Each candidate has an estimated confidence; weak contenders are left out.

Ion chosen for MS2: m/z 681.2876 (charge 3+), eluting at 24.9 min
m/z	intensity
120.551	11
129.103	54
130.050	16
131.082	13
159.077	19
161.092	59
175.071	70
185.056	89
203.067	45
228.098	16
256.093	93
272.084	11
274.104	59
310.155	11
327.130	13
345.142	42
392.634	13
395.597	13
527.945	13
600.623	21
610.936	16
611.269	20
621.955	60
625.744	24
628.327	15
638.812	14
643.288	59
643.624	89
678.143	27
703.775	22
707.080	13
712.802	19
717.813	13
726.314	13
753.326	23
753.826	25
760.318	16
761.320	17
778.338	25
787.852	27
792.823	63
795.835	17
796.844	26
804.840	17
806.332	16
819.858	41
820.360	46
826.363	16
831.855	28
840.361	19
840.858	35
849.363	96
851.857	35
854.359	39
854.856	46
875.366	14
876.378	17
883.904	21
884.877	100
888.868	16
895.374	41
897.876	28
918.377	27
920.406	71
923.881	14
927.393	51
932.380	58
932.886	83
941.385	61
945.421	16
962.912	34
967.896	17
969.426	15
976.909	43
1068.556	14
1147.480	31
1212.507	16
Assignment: DSAALC[Carbamidomethyl]GRGSGDSRDSDSSAA (prob. 99%)
Mass error: +0.3 ppm
Share of listed intensity explained: 57%
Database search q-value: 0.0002
Source protein: Uncharacterized protein LOC113501333 (LOC113501333, A0A7E5WC01)
Residues whose order the peaks leave open: D1-S2, G7-D12, S13-D15
Interpreted peaks: internal-SA-28 (131.082) | internal-SA (159.077) | y2 (161.092) | a2 (175.071) | b2-18 (185.056) | b2 (203.067) | b3-18 (256.093) | b3 (274.104) | b4-18 (327.130) | b4 (345.142) | y15^2 (712.802) | b15^2 (753.326) | b15^2 M+1 (753.826) | y16^2 (792.823) | b16^2 (796.844) | y17-18^2 (840.361) | y17-17^2 (840.858) | y17^2 (849.363) | b17^2 (854.359) | b17^2 M+1 (854.856) | y18-17^2 (876.378) | y18^2 (884.877) | b18-18^2 (888.868) | y9 (895.374) | b18^2 (897.876) | y19^2 (920.406) | b19-18^2 (932.380) | b19-17^2 (932.886) | b19^2 (941.385) | b20-18^2 (967.896) | b20^2 (976.909) | b12 (1147.480)

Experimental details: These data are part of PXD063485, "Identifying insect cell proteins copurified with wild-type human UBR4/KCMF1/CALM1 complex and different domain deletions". Sample: Trichoplusia ni. Sample details: strain: High Five cells; material: purified recombinant human UBR4/KCMF1/CALM1 complex with copurified insect proteins; extract: HisTrap affinity and size-exclusion purification. Protein cleavage by Asp-N. Data were collected with HCD fragmentation on Orbitrap Exploris 480.